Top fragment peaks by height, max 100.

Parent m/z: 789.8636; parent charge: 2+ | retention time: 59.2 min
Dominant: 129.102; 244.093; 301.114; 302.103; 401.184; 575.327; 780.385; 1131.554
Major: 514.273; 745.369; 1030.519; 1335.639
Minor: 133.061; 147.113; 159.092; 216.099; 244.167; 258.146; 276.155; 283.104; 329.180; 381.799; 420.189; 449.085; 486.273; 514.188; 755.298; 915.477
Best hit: DQGFTN[Deamidated]GIAVDSEPK
Estimated probability: 0.99
Modified residues: deamidation on N6
Elemental formula: C67H103N17O27
Calculated monoisotopic mass: 1577.7209 Da
Explained intensity: 49%
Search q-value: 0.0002
Measured neutral mass: 1577.713 Da
Peaks accounted for: 147.113 [y1]; 244.167 [y2]; 745.369 [y7]; 915.477 [y9]; 1030.519 [y10]; 1131.554 [y11]; 1335.639 [y13]; 244.093 [b2]; 301.114 [b3]; 129.102 [y1-H2O]; 283.104 [b3-H2O]; 216.099 [a2]

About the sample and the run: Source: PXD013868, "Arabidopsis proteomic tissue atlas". This one is from Arabidopsis thaliana. enzyme=trypsin. MS instrument: Q Exactive HF | fragmentation: HCD.